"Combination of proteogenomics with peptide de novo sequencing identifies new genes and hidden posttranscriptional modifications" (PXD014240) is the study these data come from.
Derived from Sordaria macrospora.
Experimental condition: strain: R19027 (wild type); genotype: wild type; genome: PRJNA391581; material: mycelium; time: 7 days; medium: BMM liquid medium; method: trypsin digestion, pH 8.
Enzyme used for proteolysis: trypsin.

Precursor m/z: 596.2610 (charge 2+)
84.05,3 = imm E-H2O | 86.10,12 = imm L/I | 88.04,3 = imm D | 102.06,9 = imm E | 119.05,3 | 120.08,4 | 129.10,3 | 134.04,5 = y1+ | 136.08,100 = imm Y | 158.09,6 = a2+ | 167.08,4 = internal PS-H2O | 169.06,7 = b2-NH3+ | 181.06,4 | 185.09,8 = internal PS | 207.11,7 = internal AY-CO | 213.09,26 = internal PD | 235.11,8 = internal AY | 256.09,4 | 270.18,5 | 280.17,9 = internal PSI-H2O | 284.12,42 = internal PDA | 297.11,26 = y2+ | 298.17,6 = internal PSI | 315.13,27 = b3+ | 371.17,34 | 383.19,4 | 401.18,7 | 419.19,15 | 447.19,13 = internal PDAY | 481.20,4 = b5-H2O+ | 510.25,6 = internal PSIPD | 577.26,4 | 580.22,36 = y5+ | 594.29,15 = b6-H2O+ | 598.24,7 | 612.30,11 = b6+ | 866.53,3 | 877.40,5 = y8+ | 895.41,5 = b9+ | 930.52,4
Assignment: NAEPSIPDAYD
Certainty: likely